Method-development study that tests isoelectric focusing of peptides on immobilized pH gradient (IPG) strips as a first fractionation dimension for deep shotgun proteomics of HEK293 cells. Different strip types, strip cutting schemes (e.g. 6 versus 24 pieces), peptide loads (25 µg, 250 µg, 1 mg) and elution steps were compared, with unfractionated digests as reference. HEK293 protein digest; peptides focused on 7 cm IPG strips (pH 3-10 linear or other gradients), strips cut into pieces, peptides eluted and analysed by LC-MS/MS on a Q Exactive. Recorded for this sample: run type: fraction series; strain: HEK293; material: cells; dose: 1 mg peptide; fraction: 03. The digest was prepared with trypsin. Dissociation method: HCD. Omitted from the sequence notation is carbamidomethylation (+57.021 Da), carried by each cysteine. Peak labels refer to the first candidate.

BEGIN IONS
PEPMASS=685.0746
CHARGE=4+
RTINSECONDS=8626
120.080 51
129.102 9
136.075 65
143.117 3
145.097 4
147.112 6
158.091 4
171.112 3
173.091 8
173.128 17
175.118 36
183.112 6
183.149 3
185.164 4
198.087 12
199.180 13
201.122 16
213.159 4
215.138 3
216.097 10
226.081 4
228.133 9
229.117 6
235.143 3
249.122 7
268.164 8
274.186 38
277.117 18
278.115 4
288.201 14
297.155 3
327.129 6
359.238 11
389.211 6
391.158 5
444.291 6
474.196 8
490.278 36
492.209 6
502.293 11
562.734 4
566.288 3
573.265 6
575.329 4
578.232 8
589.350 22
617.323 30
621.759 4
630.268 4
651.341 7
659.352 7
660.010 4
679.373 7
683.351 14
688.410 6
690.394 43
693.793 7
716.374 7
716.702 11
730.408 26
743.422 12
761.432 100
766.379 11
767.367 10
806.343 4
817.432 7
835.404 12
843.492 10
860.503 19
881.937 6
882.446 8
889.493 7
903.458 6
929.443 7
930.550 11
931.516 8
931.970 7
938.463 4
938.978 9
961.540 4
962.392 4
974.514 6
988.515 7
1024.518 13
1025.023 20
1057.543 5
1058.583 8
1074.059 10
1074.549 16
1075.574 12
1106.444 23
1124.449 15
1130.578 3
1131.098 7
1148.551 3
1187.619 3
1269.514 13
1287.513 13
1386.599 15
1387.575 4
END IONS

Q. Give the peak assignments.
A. 175.118 [y1], 288.201 [y2], 359.238 [y3], 490.278 [y4], 589.350 [y5], 690.394 [y6], 761.432 [y7], 860.503 [y8], 961.540 [y9], 1075.574 [y10], 766.379 [y21^3], 278.115 [b2], 578.232 [b4], 806.343 [b6], 1124.449 [b10], 562.734 [b10^2], 1287.513 [b11], 1386.599 [b12], 693.793 [b12^2], 158.091 [y1-NH3], 743.422 [y7-H2O], 843.492 [y8-NH3], 1058.583 [y10-NH3], 1187.619 [y11-NH3], 962.392 [b8-H2O], 1106.444 [b10-H2O], 1269.514 [b11-H2O], 143.117 [VA-CO internal], 145.097 [AT-CO internal], 171.112 [VA internal], 173.091 [AT internal], 173.128 [TV-CO internal], 183.112 [TV-H2O internal], 198.087 [NT-H2O internal], 201.122 [TV internal], 216.097 [NT internal], 229.117 [LD internal], 249.122 [FE-CO internal], 277.117 [FE internal], 391.158 [FEN internal], 492.209 [FENT internal], 120.080 [Imm-F], 136.075 [Imm-Y]

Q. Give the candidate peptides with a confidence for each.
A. YNYHLDSSGSYVFENTVATVMALR (confidence 0.99)

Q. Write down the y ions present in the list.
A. y1, y2, y3, y4, y5, y6, y7, y8, y9, y10 and y21.

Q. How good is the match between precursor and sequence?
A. m/z calculated: 685.0786. Resulting error: -5.9 ppm.

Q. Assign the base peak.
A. m/z 761.432, ion y7, the last 7 residues (ATVMALR), charge 1+.

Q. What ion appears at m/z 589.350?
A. The ion at m/z 589.350 is y5, corresponding to the last 5 residues (VMALR), charge 1+.